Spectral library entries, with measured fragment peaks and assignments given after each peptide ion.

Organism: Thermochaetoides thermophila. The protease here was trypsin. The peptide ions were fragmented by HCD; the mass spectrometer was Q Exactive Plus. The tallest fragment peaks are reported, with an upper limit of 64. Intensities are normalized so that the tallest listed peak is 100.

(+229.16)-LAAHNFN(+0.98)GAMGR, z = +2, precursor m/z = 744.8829
```
#1 110.071 : 3 = imm. H
#2 158.092 : 3 = y1-NH3
#3 173.149 : 3
#4 173.466 : 6
#5 175.118 : 8 = y1
#6 215.113 : 3 = y2-NH3
#7 230.169 : 34 = tag ion
#8 232.140 : 3 = y2
#9 248.180 : 4
#10 301.206 : 4
#11 315.258 : 10 = a1
#12 343.253 : 17 = b1
#13 368.718 : 7
#14 376.274 : 5
#15 386.295 : 4 = a2
#16 414.290 : 20 = b2
#17 457.333 : 3 = a3
#18 473.327 : 13
#19 474.210 : 4 = y5-NH3
#20 485.327 : 23 = b3
#21 487.270 : 10
#22 491.238 : 100 = y5
#23 499.764 : 2 = b7²⁺
#24 528.275 : 6 = b8²⁺
#25 560.258 : 6
#26 563.795 : 8 = b9²⁺
#27 588.254 : 6
#28 589.238 : 3 = y6-NH3
#29 594.391 : 6 = a4
#30 601.357 : 3
#31 606.264 : 17 = y6
#32 622.386 : 12 = b4
#33 708.435 : 3 = a5
#34 714.868 : 2
#35 715.380 : 18
#36 716.384 : 22
#37 735.420 : 4
#38 735.866 : 6
#39 736.368 : 10 = p-NH3²⁺
#40 736.428 : 12 = b5
#41 742.439 : 4
#42 753.332 : 7 = y7
#43 771.454 : 14
#44 772.457 : 21
#45 855.503 : 4 = a6
#46 867.377 : 11 = y8
#47 883.497 : 7 = b6
#48 901.509 : 7
#49 998.523 : 39 = b7
#50 1000.571 : 3
#51 1004.434 : 13 = y9
#52 1014.506 : 4
#53 1015.511 : 4
#54 1075.471 : 11 = y10
#55 1146.507 : 19 = y11
#56 1259.583 : 6
#57 1314.609 : 3
#58 1316.610 : 3
#59 1329.714 : 4
#60 1330.723 : 6
#61 1331.616 : 13
#62 1332.612 : 13
#63 1333.626 : 17
#64 1334.632 : 22
```
Estimated confidence: 0.99

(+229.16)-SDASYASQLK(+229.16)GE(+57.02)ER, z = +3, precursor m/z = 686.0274
```
#1 105.719 : 2
#2 136.075 : 7 = imm. Y
#3 173.149 : 7
#4 173.466 : 7
#5 175.118 : 16 = y1
#6 176.159 : 3
#7 186.152 : 4
#8 230.169 : 28 = tag ion
#9 248.180 : 7
#10 287.134 : 3 = y2-NH3
#11 304.160 : 25 = y2
#12 317.201 : 3 = b1
#13 376.273 : 3
#14 412.702 : 3
#15 432.228 : 18 = b2
#16 490.224 : 6 = y3
#17 503.266 : 4 = b3
#18 539.340 : 3
#19 572.287 : 3 = b4-H2O
#20 590.297 : 12 = b4
#21 616.844 : 4 = y8²⁺
#22 645.346 : 4
#23 645.680 : 5
#24 652.359 : 2 = y9²⁺
#25 671.357 : 3
#26 672.019 : 2
#27 676.026 : 3
#28 676.357 : 4
#29 680.023 : 16 = p-H2O³⁺
#30 680.356 : 25 = p-NH3³⁺
#31 725.365 : 3 = a5
#32 753.360 : 14 = b5
#33 769.931 : 3
#34 777.402 : 4 = y11²⁺
#35 783.425 : 2
#36 783.928 : 11 = b11²⁺
#37 812.435 : 4
#38 812.927 : 24 = y12²⁺
#39 824.397 : 11 = b6
#40 862.452 : 2
#41 862.963 : 5
#42 870.440 : 6 = y13²⁺
#43 876.457 : 4
#44 876.960 : 31 = b12²⁺
#45 887.475 : 4 = y5-NH3
#46 891.942 : 3
#47 904.505 : 3 = y5
#48 911.429 : 5 = b7
#49 913.956 : 35
#50 927.473 : 5
#51 932.461 : 3
#52 932.959 : 5 = b13-NH3²⁺
#53 933.955 : 7
#54 940.968 : 7
#55 941.474 : 23 = b13²⁺
#56 949.474 : 17
#57 949.974 : 58
#58 951.479 : 100
#59 964.976 : 2
#60 1000.558 : 3 = y6-NH3
#61 1017.581 : 3 = y6
#62 1039.483 : 5 = b8
#63 1152.572 : 2 = b9
#64 1232.674 : 2 = y8
```
Estimated confidence: 0.90

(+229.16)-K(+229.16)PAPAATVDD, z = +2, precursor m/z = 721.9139
```
#1 149.538 : 3
#2 149.545 : 6
#3 149.551 : 7
#4 149.559 : 14
#5 149.565 : 5
#6 149.572 : 4
#7 149.578 : 3
#8 169.097 : 5 = int(PA)
#9 173.128 : 5 = int(TV-CO)
#10 173.465 : 6
#11 175.118 : 3
#12 201.122 : 4 = int(TV)
#13 215.102 : 5 = int(VD)
#14 230.169 : 17 = tag ion
#15 240.133 : 3 = int(APA)
#16 248.180 : 13
#17 249.071 : 10 = y2
#18 294.216 : 5
#19 323.170 : 3
#20 364.265 : 4
#21 378.261 : 18
#22 386.213 : 8
#23 448.309 : 9
#24 461.807 : 3
#25 462.306 : 31 = b5²⁺
#26 483.828 : 12
#27 497.323 : 5
#28 497.825 : 59 = b6²⁺
#29 526.333 : 14
#30 534.351 : 15
#31 538.842 : 3
#32 539.344 : 42 = b7-H2O²⁺
#33 547.848 : 9
#34 548.349 : 100 = b7²⁺
#35 559.432 : 6 = a1
#36 574.881 : 3
#37 575.870 : 3
#38 583.885 : 7
#39 586.423 : 3
#40 587.427 : 46 = b1
#41 588.878 : 18 = b8-H2O²⁺
#42 597.385 : 3
#43 597.883 : 25 = b8²⁺
#44 600.852 : 3
#45 636.370 : 3
#46 654.894 : 6
#47 655.396 : 55 = b9²⁺
#48 664.403 : 4
#49 688.313 : 9 = y7
#50 712.403 : 3
#51 712.910 : 16 = p-H2O²⁺
#52 727.524 : 5 = a3
#53 755.516 : 17 = b3
#54 856.403 : 9 = y9
#55 889.930 : 6
#56 895.613 : 4 = a5
#57 923.604 : 11 = b5
#58 966.647 : 3 = a6
#59 994.642 : 15 = b6
#60 1077.680 : 3 = b7-H2O
#61 1095.689 : 12 = b7
#62 1152.659 : 3
#63 1284.692 : 3
#64 1285.702 : 8
```
Estimated confidence: 0.99

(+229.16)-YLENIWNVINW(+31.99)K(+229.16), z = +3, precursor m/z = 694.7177
```
#1 120.080 : 3
#2 159.091 : 52 = imm. W
#3 173.470 : 9
#4 186.123 : 5 = int(NV-CO)
#5 187.086 : 5
#6 214.118 : 5 = int(NV)
#7 228.134 : 2 = int(NI)
#8 230.170 : 13 = tag ion
#9 263.138 : 3
#10 280.157 : 3
#11 284.102 : 13
#12 297.143 : 3
#13 301.128 : 16 = int(WN)
#14 315.154 : 6
#15 376.274 : 19 = y1
#16 393.230 : 4 = b1
#17 400.197 : 3 = int(WNV)
#18 411.239 : 2 = y4²⁺
#19 428.238 : 9
#20 431.746 : 3
#21 490.317 : 3
#22 499.275 : 16
#23 506.317 : 6 = b2
#24 524.784 : 4
#25 525.286 : 4
#26 577.316 : 8 = y2-NH3
#27 581.806 : 6
#28 594.343 : 19 = y2
#29 630.316 : 2
#30 631.341 : 8
#31 635.359 : 12 = b3
#32 643.432 : 30
#33 691.358 : 7 = y3-NH3
#34 707.387 : 3
#35 708.386 : 73 = y3
#36 719.356 : 8
#37 721.409 : 4 = a4
#38 742.501 : 4
#39 748.398 : 3
#40 749.401 : 75 = b4
#41 801.505 : 4
#42 804.447 : 4 = y4-NH3
#43 821.470 : 56 = y4
#44 831.450 : 3
#45 832.441 : 5
#46 834.492 : 17 = a5
#47 844.472 : 2 = b5-H2O
#48 861.481 : 4
#49 862.485 : 100 = b5
#50 873.543 : 4
#51 891.460 : 3
#52 920.538 : 15 = y5
#53 931.506 : 4
#54 1017.553 : 3 = y6-NH3
#55 1020.571 : 2 = a6
#56 1033.550 : 7
#57 1034.578 : 19 = y6
#58 1048.563 : 13 = b6
#59 1134.607 : 3 = a7
#60 1162.606 : 22 = b7
#61 1203.636 : 2 = y7-NH3
#62 1220.657 : 3 = y7
#63 1261.677 : 6 = b8
#64 1931.589 : 2
```
Estimated confidence: 0.90

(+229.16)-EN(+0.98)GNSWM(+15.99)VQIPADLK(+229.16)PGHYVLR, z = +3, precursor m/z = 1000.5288
```
#1 101.070 : 6 = imm. Q
#2 110.071 : 10 = imm. H
#3 120.080 : 8
#4 159.091 : 13 = imm. W
#5 173.463 : 16
#6 173.473 : 11
#7 175.119 : 18 = y1
#8 230.169 : 31 = tag ion
#9 248.180 : 11
#10 359.212 : 15 = b1
#11 376.274 : 8
#12 377.222 : 9
#13 459.711 : 8
#14 474.238 : 63 = b2
#15 533.228 : 15
#16 549.330 : 5
#17 575.284 : 18
#18 588.426 : 6
#19 645.304 : 11 = b4
#20 647.390 : 8
#21 656.407 : 45 = y9²⁺
#22 687.391 : 6 = y5
#23 688.370 : 11
#24 732.334 : 21 = b5
#25 744.518 : 8
#26 754.463 : 9 = int(PADLK(+229.16))
#27 766.952 : 9
#28 797.964 : 50 = y12²⁺
#29 816.428 : 16
#30 824.451 : 7
#31 841.466 : 49 = y7
#32 854.508 : 8 = y13²⁺
#33 868.122 : 8
#34 872.396 : 5
#35 890.420 : 12 = a6
#36 918.417 : 23 = b6
#37 919.408 : 7
#38 936.393 : 10
#39 968.574 : 7
#40 973.191 : 6
#41 973.520 : 12
#42 979.197 : 100 = p-CH4SO³⁺
#43 994.529 : 11 = p-H2O³⁺
#44 995.189 : 12
#45 1002.451 : 6
#46 1048.061 : 9
#47 1065.442 : 17 = b7
#48 1080.068 : 11 = b15²⁺
#49 1100.513 : 7 = b8-CH4SO
#50 1164.517 : 9 = b8
#51 1228.573 : 13 = b9-CH4SO
#52 1231.681 : 14 = y20-CH4SO²⁺
#53 1263.669 : 7 = y20²⁺
#54 1264.180 : 13 = y20²⁺ isotope
#55 1292.564 : 11 = b9
#56 1293.767 : 6
#57 1301.681 : 5
#58 1311.814 : 11 = y9
#59 1341.666 : 9 = b10-CH4SO
#60 1389.729 : 18
#61 1405.664 : 7 = b10
#62 1421.740 : 9
#63 1577.893 : 5 = y12-NH3
#64 1594.922 : 48 = y12
```
Estimated confidence: 0.99

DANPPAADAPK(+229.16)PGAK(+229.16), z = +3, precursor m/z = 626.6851
```
#1 159.076 : 7 = a2
#2 167.081 : 3
#3 169.097 : 4 = int(PA)
#4 173.464 : 8
#5 175.118 : 2
#6 184.107 : 2
#7 187.071 : 10 = b2
#8 230.169 : 9 = tag ion
#9 248.180 : 5
#10 255.112 : 2
#11 266.149 : 3 = int(PPA)
#12 294.107 : 2
#13 301.113 : 9 = b3
#14 319.216 : 2
#15 337.186 : 3 = int(PPAA)
#16 355.161 : 4 = int(PAAD)
#17 376.275 : 5 = y1
#18 426.197 : 2 = int(PAADA)
#19 440.756 : 5
#20 452.213 : 7 = int(PPAAD)
#21 480.326 : 2
#22 489.283 : 5
#23 493.967 : 2
#24 494.299 : 16
#25 504.333 : 2 = y3
#26 518.314 : 18
#27 523.251 : 3 = int(PPAADA)
#28 526.316 : 6
#29 526.355 : 3 = int(APK(+229.16))
#30 526.650 : 100 = y12³⁺
#31 528.351 : 32 = y6²⁺
#32 553.314 : 4
#33 562.296 : 31
#34 563.369 : 4
#35 563.869 : 43 = y7²⁺
#36 572.331 : 10
#37 601.385 : 22 = y4
#38 611.386 : 3
#39 611.720 : 13
#40 620.269 : 2 = b7-NH3
#41 620.379 : 11
#42 621.383 : 16 = y8²⁺
#43 656.400 : 2
#44 656.901 : 20 = y9²⁺
#45 661.383 : 3
#46 691.918 : 2
#47 692.420 : 18 = y10²⁺
#48 699.411 : 2
#49 710.907 : 4
#50 712.416 : 6
#51 731.943 : 2 = y11-H2O²⁺
#52 740.445 : 7
#53 740.946 : 74 = y11²⁺
#54 780.454 : 2
#55 788.969 : 6
#56 789.472 : 37 = y12²⁺
#57 838.512 : 2
#58 880.508 : 3
#59 1055.700 : 6 = y6
#60 1096.546 : 2
#61 1097.543 : 2
#62 1126.731 : 3 = y7
#63 1323.759 : 2
#64 1326.771 : 3
```
Estimated confidence: 0.99